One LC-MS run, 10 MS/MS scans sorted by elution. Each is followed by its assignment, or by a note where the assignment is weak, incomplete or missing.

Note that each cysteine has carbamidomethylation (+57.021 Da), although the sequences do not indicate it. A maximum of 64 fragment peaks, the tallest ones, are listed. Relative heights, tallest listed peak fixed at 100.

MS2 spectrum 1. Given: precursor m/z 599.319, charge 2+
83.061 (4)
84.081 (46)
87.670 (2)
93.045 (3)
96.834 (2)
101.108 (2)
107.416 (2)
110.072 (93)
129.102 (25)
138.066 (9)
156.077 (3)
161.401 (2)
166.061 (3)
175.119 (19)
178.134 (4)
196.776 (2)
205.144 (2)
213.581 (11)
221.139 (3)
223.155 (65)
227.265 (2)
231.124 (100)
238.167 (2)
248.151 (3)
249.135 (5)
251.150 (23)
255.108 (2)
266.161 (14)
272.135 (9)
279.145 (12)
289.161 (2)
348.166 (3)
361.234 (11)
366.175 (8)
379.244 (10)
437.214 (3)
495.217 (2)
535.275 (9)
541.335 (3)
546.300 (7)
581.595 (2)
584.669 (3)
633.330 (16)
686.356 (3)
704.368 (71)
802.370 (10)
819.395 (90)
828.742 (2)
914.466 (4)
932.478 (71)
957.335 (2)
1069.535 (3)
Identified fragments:
- 175.119: y1
- 289.161: y2
- 546.300: y5
- 633.330: y6
- 704.368: y7
- 819.395: y8
- 932.478: y9
- 1069.535: y10
- 535.275: y10^2+
- 266.161: b2
- 379.244: b3
- 272.135: y2-NH3
- 686.356: y7-H2O
- 802.370: y8-NH3
- 914.466: y9-H2O
- 248.151: b2-H2O
- 249.135: b2-NH3
- 361.234: b3-H2O
- 101.108: a1
- 238.167: a2
- 223.155: HI-CO internal
- 251.150: HI internal
- 366.175: HID internal
- 437.214: HIDA internal
- 84.081: imm. K-NH3
- 110.072: imm. H
Shortlist:
- KHIDASGSINR (99%)

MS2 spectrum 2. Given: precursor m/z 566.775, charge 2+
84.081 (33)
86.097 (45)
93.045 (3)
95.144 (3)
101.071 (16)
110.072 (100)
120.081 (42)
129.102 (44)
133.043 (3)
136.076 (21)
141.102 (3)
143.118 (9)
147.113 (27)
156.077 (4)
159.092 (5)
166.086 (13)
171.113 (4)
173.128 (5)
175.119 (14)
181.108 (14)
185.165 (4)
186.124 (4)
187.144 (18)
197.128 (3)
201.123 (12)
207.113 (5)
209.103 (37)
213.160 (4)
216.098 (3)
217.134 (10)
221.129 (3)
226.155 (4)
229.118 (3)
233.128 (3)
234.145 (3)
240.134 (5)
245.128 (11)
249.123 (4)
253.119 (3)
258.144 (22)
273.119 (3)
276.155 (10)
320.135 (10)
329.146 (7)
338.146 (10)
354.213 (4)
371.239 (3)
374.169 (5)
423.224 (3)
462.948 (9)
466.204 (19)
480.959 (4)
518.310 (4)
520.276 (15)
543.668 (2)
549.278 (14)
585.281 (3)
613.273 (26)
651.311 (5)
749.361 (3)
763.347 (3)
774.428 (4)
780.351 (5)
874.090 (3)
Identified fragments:
- 147.113: y1
- 276.155: y2
- 423.224: y3
- 520.276: y4
- 209.103: b2
- 338.146: b3
- 466.204: b4
- 613.273: b5
- 129.102: y1-H2O
- 258.144: y2-H2O
- 320.135: b3-H2O
- 181.108: a2
- 585.281: a5
- 217.134: FP-CO internal
- 245.128: FP internal
- 329.146: AEQ internal
- 374.169: PFE internal
- 84.081: imm. K-NH3
- 101.071: imm. Q
- 110.072: imm. H
- 120.081: imm. F
Shortlist:
- HAEQFPFEK (99%)

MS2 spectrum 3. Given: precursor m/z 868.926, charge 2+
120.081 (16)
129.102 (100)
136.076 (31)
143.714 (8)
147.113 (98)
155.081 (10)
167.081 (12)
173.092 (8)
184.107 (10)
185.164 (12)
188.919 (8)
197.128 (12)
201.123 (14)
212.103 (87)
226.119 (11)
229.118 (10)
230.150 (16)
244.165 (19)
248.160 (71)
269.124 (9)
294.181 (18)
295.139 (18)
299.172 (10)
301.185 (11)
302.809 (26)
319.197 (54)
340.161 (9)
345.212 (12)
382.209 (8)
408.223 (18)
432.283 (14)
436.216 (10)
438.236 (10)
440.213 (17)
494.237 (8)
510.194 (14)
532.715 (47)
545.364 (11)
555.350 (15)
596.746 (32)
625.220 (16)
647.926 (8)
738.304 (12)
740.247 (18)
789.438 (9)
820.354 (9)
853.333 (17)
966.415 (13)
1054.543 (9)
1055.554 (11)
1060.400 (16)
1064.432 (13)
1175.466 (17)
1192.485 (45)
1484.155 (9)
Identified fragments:
- 147.113: y1
- 248.160: y2
- 319.197: y3
- 432.283: y4
- 545.364: y5
- 789.438: y7
- 1054.543: y9
- 226.119: b3
- 340.161: b4
- 820.354: b8
- 1192.485: b11
- 596.746: b11^2+
- 129.102: y1-H2O
- 230.150: y2-H2O
- 301.185: y3-H2O
- 436.216: b5-NH3
- 1175.466: b11-NH3
- 269.124: GPN internal
- 382.209: GPNL internal
- 440.213: PNLD internal
- 510.194: DHQE internal
- 1055.554: y9 M+1
Shortlist:
- AGPNLDDHQEDLLATK (99%)

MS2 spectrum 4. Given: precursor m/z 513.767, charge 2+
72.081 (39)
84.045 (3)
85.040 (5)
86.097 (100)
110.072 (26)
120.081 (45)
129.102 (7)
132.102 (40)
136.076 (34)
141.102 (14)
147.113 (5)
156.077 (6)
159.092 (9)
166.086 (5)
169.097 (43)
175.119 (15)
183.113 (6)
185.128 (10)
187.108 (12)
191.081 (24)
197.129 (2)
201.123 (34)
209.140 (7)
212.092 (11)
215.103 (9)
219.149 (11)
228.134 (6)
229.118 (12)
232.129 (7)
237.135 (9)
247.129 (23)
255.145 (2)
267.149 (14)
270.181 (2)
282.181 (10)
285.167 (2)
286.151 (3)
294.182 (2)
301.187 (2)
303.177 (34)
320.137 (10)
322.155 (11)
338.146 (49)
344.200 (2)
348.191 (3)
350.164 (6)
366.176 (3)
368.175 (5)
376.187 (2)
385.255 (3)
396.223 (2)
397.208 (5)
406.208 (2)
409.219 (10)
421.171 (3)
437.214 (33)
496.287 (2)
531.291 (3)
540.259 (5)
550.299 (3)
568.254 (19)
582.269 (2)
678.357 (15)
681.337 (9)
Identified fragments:
- 132.102: y1
- 247.129: y2
- 338.146: b3
- 437.214: b4
- 568.254: b5
- 681.337: b6
- 229.118: y2-H2O
- 320.137: b3-H2O
- 409.219: a4
- 540.259: a5
- 187.108: VD-CO internal
- 209.140: HV-CO internal
- 215.103: VD internal
- 237.135: HV internal
- 344.200: VML internal
- 366.176: EHV internal
- 368.175: HVM internal
- 72.081: imm. V
- 84.045: imm. E-H2O
- 86.097: imm. L/I
- 110.072: imm. H
Shortlist:
- AEHVMLVDL (99%)

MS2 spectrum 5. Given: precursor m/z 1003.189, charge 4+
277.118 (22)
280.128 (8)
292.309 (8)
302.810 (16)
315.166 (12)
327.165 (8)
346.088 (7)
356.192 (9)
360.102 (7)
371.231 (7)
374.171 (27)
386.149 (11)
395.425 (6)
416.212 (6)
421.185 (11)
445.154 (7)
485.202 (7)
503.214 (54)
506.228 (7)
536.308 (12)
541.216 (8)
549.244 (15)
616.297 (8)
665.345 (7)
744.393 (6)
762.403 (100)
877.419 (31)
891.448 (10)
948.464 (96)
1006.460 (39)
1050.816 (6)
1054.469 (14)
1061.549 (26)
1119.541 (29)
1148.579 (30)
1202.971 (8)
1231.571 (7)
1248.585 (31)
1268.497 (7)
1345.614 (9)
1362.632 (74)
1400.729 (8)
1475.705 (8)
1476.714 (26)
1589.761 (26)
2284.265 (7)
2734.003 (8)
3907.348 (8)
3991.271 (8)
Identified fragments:
- 536.308: y4
- 665.345: y5
- 762.403: y6
- 891.448: y7
- 948.464: y8
- 1061.549: y9
- 1148.579: y10
- 445.154: b4
- 1202.971: b21^2+
- 371.231: y3-H2O
- 744.393: y6-H2O
- 346.088: DDD internal
- 360.102: DDE internal
- 374.171: PEF internal
- 386.149: PCQ internal
- 503.214: EPEF internal
- 616.297: PEFEI internal
Shortlist:
- VDDDEDEDNSDKKPCQVANDDIDDLSLGEPEFEIK isolated at M+1 (90%)

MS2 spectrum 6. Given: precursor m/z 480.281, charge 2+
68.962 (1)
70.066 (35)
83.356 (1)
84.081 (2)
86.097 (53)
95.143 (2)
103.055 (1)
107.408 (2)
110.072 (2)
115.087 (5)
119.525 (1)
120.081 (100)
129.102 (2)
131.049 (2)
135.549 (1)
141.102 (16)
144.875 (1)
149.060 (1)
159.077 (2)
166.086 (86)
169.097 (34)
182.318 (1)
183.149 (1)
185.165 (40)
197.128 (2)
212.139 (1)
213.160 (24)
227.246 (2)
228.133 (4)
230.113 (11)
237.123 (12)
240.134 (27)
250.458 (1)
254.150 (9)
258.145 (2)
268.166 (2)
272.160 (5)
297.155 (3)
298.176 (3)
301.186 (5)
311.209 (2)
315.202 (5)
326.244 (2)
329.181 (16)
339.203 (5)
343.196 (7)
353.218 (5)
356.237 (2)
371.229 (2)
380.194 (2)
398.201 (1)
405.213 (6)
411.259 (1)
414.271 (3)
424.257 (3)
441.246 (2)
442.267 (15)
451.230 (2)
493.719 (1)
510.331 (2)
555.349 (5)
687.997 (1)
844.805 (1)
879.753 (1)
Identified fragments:
- 166.086: y1
- 237.123: y2
- 405.213: y4
- 213.160: b2
- 326.244: b3
- 555.349: b6
- 185.165: a2
- 141.102: AP-CO internal
- 159.077: TG internal
- 169.097: AP internal
- 230.113: TGA internal
- 240.134: APA internal
- 254.150: ITG-H2O internal
- 272.160: ITG internal
- 297.155: GAPA internal
- 343.196: ITGA internal
- 70.066: imm. P
- 86.097: imm. L/I
- 120.081: imm. F
Shortlist:
- VIITGAPAAF (98%)

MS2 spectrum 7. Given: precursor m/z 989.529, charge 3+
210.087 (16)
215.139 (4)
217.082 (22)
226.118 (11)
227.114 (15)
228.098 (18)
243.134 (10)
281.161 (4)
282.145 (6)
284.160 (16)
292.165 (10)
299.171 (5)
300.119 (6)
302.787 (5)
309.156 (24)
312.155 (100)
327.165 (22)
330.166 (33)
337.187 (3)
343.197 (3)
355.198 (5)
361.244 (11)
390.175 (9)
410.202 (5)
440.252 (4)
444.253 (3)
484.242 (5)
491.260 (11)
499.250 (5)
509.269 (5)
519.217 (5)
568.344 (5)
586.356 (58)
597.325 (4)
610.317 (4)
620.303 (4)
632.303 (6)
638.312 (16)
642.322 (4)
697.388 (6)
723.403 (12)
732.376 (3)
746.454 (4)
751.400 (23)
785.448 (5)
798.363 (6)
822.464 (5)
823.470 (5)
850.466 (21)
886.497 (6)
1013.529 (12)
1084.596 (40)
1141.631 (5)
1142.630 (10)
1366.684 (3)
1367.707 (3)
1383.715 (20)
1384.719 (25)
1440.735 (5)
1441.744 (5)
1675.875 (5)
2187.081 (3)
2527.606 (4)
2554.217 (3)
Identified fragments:
- 361.244: y3
- 586.356: y5
- 785.448: y7
- 886.497: y8
- 1084.596: y10
- 1383.715: y13
- 217.082: b2
- 330.166: b3
- 597.325: b6
- 751.400: b8
- 568.344: y5-H2O
- 697.388: y6-NH3
- 1366.684: y13-NH3
- 312.155: b3-H2O
- 723.403: a8
- 215.139: TL internal
- 226.118: QP internal
- 243.134: LE internal
- 292.165: YK internal
- 300.119: PSD internal
- 309.156: PGPG internal
- 327.165: PQT internal
- 343.197: QTL internal
- 355.198: PGSL internal
- 440.252: PQTL internal
- 484.242: PGSLE internal
- 499.250: PTTAQ internal
- 509.269: PGPGSL internal
- 1384.719: y13 M+1
Shortlist:
- DTLIPGPGSLELVYKPSDPTTAQPQTLK (90%)

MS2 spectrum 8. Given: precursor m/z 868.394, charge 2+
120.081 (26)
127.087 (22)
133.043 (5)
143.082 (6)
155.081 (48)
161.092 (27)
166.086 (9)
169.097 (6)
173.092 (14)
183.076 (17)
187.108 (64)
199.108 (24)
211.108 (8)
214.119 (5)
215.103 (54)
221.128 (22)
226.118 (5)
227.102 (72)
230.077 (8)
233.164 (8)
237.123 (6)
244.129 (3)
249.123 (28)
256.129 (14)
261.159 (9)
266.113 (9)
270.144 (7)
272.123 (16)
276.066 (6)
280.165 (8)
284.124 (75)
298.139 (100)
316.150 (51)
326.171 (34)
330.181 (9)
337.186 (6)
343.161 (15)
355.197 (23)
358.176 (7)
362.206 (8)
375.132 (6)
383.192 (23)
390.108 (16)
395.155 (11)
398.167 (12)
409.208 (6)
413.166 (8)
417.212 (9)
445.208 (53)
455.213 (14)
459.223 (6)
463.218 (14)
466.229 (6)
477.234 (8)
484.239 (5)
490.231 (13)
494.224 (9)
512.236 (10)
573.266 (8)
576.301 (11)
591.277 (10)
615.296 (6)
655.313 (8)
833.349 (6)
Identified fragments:
- 161.092: y2
- 615.296: y6
- 215.103: b2
- 316.150: b3
- 463.218: b4
- 576.301: b5
- 143.082: y2-H2O
- 272.123: y3-H2O
- 298.139: b3-H2O
- 445.208: b4-H2O
- 187.108: a2
- 266.113: GPE-H2O internal
- 284.124: GPE internal
- 326.171: PEV internal
- 343.161: LND internal
- 362.206: TFL internal
- 375.132: DCV internal
- 383.192: VGPE internal
- 390.108: NDC internal
- 455.213: PEVE internal
- 490.231: FLND internal
- 120.081: imm. F
- 133.043: imm. C(cam)
Shortlist:
- DVTFLNDCVGPEVEAA (80%)
- something unlisted (20%)

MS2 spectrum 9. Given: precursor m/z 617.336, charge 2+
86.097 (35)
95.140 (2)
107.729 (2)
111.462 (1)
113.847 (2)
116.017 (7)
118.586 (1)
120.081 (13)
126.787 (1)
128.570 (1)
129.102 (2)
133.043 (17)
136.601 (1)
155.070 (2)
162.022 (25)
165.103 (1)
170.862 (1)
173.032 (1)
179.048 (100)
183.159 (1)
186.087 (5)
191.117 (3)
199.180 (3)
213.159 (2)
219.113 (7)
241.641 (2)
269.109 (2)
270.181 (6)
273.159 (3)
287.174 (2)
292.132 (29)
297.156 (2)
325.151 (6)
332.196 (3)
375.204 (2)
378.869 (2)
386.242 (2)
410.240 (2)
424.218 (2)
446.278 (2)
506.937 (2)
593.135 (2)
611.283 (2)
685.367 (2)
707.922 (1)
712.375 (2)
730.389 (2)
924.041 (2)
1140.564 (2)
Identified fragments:
- 179.048: y1
- 292.132: y2
- 219.113: b2
- 332.196: b3
- 730.389: b8
- 712.375: b8-H2O
- 191.117: a2
- 186.087: GQ internal
- 213.159: VI internal
- 270.181: GVI internal
- 86.097: imm. L/I
- 120.081: imm. F
- 133.043: imm. C(cam)
Shortlist:
- FALGQGVGVILC (70%)
- something unlisted (30%)

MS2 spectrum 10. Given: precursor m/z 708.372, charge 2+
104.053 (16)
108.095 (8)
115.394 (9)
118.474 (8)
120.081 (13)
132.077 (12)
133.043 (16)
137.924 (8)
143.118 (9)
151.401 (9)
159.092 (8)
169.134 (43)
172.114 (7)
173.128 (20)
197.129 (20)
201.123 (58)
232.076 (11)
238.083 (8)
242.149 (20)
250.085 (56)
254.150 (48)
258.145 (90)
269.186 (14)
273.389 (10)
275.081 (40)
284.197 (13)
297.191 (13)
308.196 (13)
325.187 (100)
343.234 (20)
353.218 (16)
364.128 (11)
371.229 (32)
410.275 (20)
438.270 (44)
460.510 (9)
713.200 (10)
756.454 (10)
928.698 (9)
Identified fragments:
- 250.085: y2
- 364.128: y3
- 201.123: b2
- 371.229: b4
- 232.076: y2-H2O
- 353.218: b4-H2O
- 173.128: a2
- 343.234: a4
- 242.149: GAI internal
- 254.150: PVG internal
- 258.145: SLG internal
- 284.197: LGL internal
- 325.187: PVGA internal
- 438.270: PVGAI internal
- 104.053: imm. M
- 133.043: imm. C(cam)
Shortlist:
- ISLGLPVGAIMNCA (75%)
- something unlisted (25%)

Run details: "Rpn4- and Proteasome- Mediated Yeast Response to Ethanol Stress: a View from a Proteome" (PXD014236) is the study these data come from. This sample is of Saccharomyces cerevisiae origin. Baker's yeast strains (wild type, RPN4 deletion, and reduced-proteasome PRE1 promoter mutant) were exposed briefly to ethanol. The proteomes were compared to see how the ubiquitin-proteasome system and Rpn4 shape the ethanol stress response. The sample: medium: YPD. The sample was digested using trypsin. The instrument was Q Exactive HF.